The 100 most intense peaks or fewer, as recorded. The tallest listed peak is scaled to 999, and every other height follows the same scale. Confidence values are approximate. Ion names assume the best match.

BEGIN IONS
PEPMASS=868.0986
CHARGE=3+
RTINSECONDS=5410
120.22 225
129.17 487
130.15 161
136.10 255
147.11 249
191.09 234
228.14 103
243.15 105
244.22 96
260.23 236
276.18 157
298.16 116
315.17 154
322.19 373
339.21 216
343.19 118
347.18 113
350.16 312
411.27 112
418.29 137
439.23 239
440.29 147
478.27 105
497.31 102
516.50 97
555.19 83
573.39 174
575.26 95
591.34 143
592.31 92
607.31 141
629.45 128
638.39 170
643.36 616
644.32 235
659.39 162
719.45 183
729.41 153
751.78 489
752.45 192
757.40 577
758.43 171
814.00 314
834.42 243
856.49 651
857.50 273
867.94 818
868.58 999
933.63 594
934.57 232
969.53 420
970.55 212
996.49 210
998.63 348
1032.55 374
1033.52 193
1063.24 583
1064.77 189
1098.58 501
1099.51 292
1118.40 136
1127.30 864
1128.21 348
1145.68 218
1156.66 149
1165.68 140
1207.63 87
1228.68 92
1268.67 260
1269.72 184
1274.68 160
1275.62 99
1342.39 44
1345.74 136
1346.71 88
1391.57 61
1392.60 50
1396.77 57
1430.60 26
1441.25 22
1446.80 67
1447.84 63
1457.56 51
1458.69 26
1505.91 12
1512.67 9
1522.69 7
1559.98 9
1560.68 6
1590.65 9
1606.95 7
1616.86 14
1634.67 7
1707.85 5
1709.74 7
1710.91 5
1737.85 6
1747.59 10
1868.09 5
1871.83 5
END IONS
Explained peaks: 147.11 -> y1 | 260.23 -> y2 | 591.34 -> y5 | 719.45 -> y6 | 834.42 -> y7 | 1032.55 -> y9 | 1145.68 -> y10 | 1274.68 -> y11 | 1345.74 -> y12 | 1446.80 -> y13 | 1616.86 -> y15 | 998.63 -> y18^2 | 1063.24 -> y19^2 | 1127.30 -> y20^2 | 751.78 -> y20^3 | 814.00 -> y21^3 | 350.16 -> b2 | 478.27 -> b3 | 607.31 -> b4 | 1156.66 -> b9 | 1457.56 -> b12 | 729.41 -> b12^2 | 1228.68 -> b21^2 | 129.17 -> y1-H2O | 243.15 -> y2-NH3 | 1098.58 -> b19-H2O^2 | 322.19 -> a2 | 573.39 -> y10^2 or y5-H2O | 629.45 -> b10^2 or y11-NH3^2 | 933.63 -> y8 or b16-H2O^2 | 120.22 -> imm F | 136.10 -> imm Y | 1033.52 -> y9 13C | 1275.62 -> y11 13C | 1346.71 -> y12 13C | 1447.84 -> y13 13C | 1458.69 -> b12 13C
Top candidate: YWKEECFGLTAELVVDKAMELK
Confidence: 90%
Other candidates: none close
Chemical formula: C119H184N26O35S2
Monoisotopic mass: 2601.2859 Da
Taxon: Mus musculus
Observed mass: 2601.274 Da
Order taken from the database: E5-F7, G8-L9, A18-E20

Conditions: The sample originates from Mus musculus. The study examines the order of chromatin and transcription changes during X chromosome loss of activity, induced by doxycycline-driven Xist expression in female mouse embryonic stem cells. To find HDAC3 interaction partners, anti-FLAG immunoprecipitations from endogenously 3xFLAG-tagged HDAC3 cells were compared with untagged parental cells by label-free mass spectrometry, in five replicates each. Recorded for this sample: strain: TX1072 female embryonic stem cell line or derived clone; material: embryonic stem cell nuclear extract; extract: anti-FLAG immunoprecipitation, on-bead digest. Proteins were subjected to digestion with trypsin. For these measurements the instrument was Orbitrap Fusion and fragmentation was done by HCD. Low-resolution MS/MS; allow 0.5 m/z on fragment masses.